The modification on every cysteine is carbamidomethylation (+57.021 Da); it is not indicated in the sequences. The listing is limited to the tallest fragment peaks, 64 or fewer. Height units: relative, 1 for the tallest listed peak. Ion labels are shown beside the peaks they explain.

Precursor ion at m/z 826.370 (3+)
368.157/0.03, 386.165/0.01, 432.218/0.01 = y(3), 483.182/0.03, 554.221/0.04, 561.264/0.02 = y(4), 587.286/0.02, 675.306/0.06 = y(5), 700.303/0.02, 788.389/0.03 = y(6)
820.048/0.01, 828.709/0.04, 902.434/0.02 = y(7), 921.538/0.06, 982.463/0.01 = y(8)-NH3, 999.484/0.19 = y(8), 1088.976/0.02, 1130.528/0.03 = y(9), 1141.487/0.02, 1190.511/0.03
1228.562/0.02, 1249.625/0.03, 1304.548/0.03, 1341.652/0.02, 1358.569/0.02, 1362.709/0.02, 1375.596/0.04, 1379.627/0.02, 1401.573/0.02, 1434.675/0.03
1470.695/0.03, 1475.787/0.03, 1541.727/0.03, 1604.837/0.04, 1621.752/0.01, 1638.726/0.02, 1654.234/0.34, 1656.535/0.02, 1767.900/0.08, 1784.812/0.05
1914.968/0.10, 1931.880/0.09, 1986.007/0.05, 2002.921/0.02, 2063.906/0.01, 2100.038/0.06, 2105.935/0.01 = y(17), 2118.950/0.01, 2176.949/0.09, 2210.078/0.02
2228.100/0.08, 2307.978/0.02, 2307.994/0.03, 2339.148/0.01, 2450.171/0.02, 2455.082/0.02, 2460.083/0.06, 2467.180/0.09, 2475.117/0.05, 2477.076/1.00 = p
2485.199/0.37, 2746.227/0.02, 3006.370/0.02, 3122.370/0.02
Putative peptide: DQQSAFYEILNMPNLNEEQR, carrying a potassium ion in place of a proton (+37.956 Da) at an undetermined site, 40%
Neutral mass: 2476.088 Da

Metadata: Species: Homo sapiens. Experimental condition: strain: Caco-2; material: cells. Proteolysis: trypsin. These spectra were measured on Q Exactive. Multiply charged fragments may be listed at their singly charged m/z, since the data were charge-deconvoluted.